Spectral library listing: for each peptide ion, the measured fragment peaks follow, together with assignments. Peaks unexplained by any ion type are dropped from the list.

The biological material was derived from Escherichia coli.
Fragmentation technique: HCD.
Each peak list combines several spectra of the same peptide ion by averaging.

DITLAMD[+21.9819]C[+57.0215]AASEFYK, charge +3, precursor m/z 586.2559
102.055 ... 8 (immonium E)
104.053 ... 4 (immonium M)
120.081 ... 41 (immonium F)
129.102 ... 28 (y1-H2O)
130.086 ... 27 (y1-NH3)
133.043 ... 5 (immonium C(cam))
136.076 ... 53 (immonium Y)
141.066 ... 3 (int(AS-H2O))
147.113 ... 36 (y1)
157.134 ... 5 (int(LA-CO))
159.076 ... 3 (int(AS))
185.129 ... 4 (int(LA))
201.124 ... 100 (a2)
217.082 ... 8 (int(SE))
229.118 ... 13 (b2)
249.124 ... 5 (int(EF-CO))
277.119 ... 5 (int(EF))
286.177 ... 4 (int(TLA))
310.177 ... 25 (y2)
312.157 ... 6 (b3-H2O)
330.167 ... 4 (b3)
364.151 ... 5 (int(SEF))
457.246 ... 9 (y3)
568.279 ... 5 (y4-H2O)
673.319 ... 8 (y5)
744.358 ... 4 (y6)
Probability correct: 99%

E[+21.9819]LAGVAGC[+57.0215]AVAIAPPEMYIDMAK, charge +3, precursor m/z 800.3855
102.055 ... 33 (immonium E)
104.053 ... 19 (immonium M)
129.102 ... 99 (y1-H2O)
130.086 ... 60 (y1-NH3)
136.076 ... 60 (immonium Y)
147.113 ... 100 (y1)
200.139 ... 43 (y2-H2O)
201.124 ... 33 (y2-NH3)
218.150 ... 38 (y2)
324.155 ... 23 (int(PPE))
349.191 ... 30 (y3)
358.142 ... 22 (int(PEM))
455.196 ... 20 (int(PPEM))
464.218 ... 29 (y4)
549.255 ... 20 (y9++)
597.781 ... 33 (y10++)
618.260 ... 27 (int(PPEMY))
731.345 ... 19 (int(PPEMYI))
740.368 ... 19 (y6)
749.317 ... 20 (int(PEMYID))
851.371 ... 28 (b9)
871.408 ... 19 (y7)
922.441 ... 23 (a10)
950.441 ... 22 (b10)
1021.474 ... 74 (b11)
1097.505 ... 43 (y9)
1177.602 ... 80 (a13)
1194.556 ... 46 (y10)
1205.597 ... 24 (b13)
Probability correct: 98%

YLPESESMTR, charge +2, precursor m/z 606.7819
84.045 ... 3 (immonium E-H2O)
86.097 ... 34 (immonium L/I)
102.055 ... 4 (immonium E)
136.076 ... 97 (immonium Y)
158.092 ... 4 (y1-NH3)
175.119 ... 25 (y1)
199.108 ... 49 (int(PE-CO))
227.103 ... 46 (int(PE))
249.160 ... 79 (a2)
276.167 ... 3 (y2)
277.155 ... 10 (b2)
314.134 ... 7 (int(PES))
407.207 ... 3 (y3)
443.177 ... 2 (int(PESE))
459.703 ... 16 (y8-H2O++)
468.708 ... 73 (y8++)
494.240 ... 19 (y4)
623.282 ... 10 (y5)
692.302 ... 3 (y6-H2O)
710.314 ... 87 (y6)
821.343 ... 8 (y7-H2O)
839.357 ... 50 (y7)
918.399 ... 3 (y8-H2O)
919.388 ... 4 (b8-H2O)
936.409 ... 100 (y8)
Probability correct: 99%